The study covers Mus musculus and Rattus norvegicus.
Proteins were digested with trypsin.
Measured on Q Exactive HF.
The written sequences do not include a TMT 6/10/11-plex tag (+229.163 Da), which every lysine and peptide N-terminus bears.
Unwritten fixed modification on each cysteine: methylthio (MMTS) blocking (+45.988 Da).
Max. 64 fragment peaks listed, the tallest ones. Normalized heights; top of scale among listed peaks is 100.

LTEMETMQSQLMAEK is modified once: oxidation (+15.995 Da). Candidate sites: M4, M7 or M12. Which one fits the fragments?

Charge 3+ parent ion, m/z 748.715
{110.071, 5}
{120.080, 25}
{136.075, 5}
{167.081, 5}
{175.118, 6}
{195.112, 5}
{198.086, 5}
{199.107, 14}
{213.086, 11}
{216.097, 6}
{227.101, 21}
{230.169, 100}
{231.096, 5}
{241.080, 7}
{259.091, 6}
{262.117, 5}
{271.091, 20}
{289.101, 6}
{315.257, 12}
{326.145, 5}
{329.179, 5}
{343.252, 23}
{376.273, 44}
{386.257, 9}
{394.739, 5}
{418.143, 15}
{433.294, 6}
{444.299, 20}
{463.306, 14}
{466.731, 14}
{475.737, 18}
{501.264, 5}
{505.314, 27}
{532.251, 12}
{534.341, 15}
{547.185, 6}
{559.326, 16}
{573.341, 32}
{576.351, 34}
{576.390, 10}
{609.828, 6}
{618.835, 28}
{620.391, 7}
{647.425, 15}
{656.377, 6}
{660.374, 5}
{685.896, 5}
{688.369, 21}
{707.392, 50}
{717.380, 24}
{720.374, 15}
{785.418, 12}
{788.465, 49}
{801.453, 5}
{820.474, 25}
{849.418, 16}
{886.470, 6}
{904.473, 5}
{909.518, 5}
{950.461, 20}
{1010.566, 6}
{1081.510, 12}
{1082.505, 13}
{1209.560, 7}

The site is M4, and the peptide is written LTEM[+15.9949]ETMQSQLMAEK. It is M4, and not M7, that fits b4 at 720.374, b5 at 849.418 and b6 at 950.461. Judged by y4 at 707.392, y5 at 820.474 and b6 at 950.461, the fit is to M4 and not to M12.

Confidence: confident
Interpreted peaks: [(230.17, "intact tag"), (315.26, "a1"), (329.18, "int(SQL)"), (343.25, "b1"), (376.27, "y1"), (444.30, "b2"), (505.31, "y2"), (559.33, "y3-NH3"), (573.34, "b3"), (576.35, "y3"), (656.38, "b4-CH4SO"), (707.39, "y4"), (720.37, "b4"), (785.42, "b5-CH4SO"), (820.47, "y5"), (849.42, "b5"), (886.47, "b6-CH4SO"), (950.46, "b6"), (1081.51, "b7"), (1082.51, "b7 iso1"), (1209.56, "b8")]